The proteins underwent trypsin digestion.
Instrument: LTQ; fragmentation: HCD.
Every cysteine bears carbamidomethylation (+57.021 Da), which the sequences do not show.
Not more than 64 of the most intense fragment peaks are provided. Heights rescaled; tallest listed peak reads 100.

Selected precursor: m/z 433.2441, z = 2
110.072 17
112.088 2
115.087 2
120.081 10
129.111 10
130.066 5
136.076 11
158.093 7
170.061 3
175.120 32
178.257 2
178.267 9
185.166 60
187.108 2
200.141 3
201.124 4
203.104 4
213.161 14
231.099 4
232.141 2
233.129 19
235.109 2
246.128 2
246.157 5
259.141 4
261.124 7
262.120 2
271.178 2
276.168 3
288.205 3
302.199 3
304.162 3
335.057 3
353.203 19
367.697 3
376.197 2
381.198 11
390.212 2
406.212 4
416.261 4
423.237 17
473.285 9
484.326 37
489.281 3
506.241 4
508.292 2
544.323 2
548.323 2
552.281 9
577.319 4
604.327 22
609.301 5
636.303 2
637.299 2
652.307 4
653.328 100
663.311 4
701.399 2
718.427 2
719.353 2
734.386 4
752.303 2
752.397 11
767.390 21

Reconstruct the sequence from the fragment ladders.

Precursor m/z = 433.2441, charge = 2+, neutral mass = 864.474 Da.

y ladder from the C-terminus, baseline water + proton = 19.018:
y1 175.120: +156.102 = R
y2 276.168: +101.048 = T
y3 423.237: +147.069 = F
y4 552.281: +129.044 = E
y5 653.328: +101.047 = T
y6 752.397: +99.069 = V
Beyond the last y ion, up to the whole peptide (MH+): 113.08 = L/I

Matched to LVTEFTR, 864.471 Da calc. The steps do not tell L from I, so the letters chosen there are not shown by the ladders.

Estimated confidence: confident
Explained peaks: 112.088 = imm R-NH3, 120.081 = imm F, 158.093 = y(1)-NH3, 175.120 = y(1), 185.166 = a(2), 201.124 = int(VT), 203.104 = int(TE-CO), 213.161 = b(2), 231.099 = int(TE), 259.141 = y(2)-NH3, 276.168 = y(2), 367.697 = y(6)-H2O++, 406.212 = y(3)-NH3, 423.237 = y(3), 552.281 = y(4), 636.303 = y(5)-NH3, 653.328 = y(5), 734.386 = y(6)-H2O, 752.397 = y(6)